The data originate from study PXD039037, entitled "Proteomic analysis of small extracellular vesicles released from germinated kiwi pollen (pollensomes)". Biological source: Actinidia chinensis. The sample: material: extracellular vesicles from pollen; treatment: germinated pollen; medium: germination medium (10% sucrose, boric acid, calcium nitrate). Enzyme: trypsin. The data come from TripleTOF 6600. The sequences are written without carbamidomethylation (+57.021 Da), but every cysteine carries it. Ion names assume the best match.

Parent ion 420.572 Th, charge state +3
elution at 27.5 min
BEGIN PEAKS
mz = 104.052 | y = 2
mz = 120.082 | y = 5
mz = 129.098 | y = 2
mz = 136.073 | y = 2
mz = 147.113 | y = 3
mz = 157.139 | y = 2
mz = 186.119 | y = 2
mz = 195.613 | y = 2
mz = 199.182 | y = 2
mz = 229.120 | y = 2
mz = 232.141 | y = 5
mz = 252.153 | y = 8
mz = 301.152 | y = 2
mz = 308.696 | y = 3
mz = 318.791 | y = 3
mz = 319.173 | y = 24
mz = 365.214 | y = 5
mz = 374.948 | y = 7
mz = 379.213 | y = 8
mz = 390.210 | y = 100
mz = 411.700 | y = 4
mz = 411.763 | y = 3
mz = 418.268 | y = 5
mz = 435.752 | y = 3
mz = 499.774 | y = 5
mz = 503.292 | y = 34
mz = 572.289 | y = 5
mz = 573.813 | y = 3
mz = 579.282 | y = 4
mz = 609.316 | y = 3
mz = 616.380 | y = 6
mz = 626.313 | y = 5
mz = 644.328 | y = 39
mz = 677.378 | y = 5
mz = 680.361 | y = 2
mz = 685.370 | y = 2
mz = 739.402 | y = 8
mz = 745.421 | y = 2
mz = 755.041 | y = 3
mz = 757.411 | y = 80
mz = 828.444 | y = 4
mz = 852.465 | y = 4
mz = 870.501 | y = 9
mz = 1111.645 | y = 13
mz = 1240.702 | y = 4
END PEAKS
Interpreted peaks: 232.141 (y(2) +GR), 319.173 (y(3) +S), 390.210 (y(4) +A), 503.292 (y(5) +I), 252.153 (y(5)^2), 616.380 (y(6) +L), 308.696 (y(6)^2), 745.421 (y(7) +E), 301.152 (b(3) +GKD), 644.328 (b(6) +ITE), 757.411 (b(7) +L), 379.213 (b(7)^2), 870.501 (b(8) +I), 435.752 (b(8)^2), 626.313 (b(6)-H2O), 739.402 (b(7)-H2O), 229.120 (int DI)
Putative peptide: GKDITELIASGR
Assignment confidence: 99%
PTMs: none
Chemical formula: C53H94N16O19
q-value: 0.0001
Source protein: 60S acidic ribosomal protein (CEY00_Acc04668, A0A2R6RMZ3)
Protein's organism: Actinidia chinensis
Precursor neutral mass: 1258.694 Da